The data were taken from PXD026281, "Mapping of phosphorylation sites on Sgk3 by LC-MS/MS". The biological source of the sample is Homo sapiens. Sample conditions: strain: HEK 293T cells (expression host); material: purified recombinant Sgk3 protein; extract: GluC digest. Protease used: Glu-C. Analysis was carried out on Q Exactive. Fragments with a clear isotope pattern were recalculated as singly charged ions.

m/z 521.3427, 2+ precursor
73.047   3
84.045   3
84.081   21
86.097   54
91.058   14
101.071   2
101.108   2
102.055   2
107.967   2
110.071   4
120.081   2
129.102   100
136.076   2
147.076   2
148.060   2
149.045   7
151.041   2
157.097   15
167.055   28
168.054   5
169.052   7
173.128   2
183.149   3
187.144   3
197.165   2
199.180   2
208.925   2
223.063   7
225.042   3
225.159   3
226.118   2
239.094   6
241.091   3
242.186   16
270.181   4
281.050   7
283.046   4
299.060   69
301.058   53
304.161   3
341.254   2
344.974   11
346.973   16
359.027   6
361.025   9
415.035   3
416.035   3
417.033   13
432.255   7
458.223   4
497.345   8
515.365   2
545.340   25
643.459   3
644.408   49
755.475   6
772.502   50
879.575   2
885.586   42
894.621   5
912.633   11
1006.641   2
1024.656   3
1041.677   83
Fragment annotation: immonium E-H2O 84.045, immonium K-NH3 84.081, immonium L/I 86.097, immonium K 101.108, immonium E 102.055, a2 129.102, y1 148.060, b2 157.097, a3 242.186, b3 270.181, y2 304.161, internal VLK 341.254, y3 432.255, b5 497.345, y4 545.340, y5 644.408, y6-NH3 755.475, y6 772.502, y7 885.586, b8 894.621, parent 1041.677
Plausible peptides:
1. GVLKVIKRE - 99%
Chemical formula: C47H88N14O12
Calculated monoisotopic mass: 1040.6706 Da
Precursor error: +0.2 ppm
Stretches of unproven order: G1-V2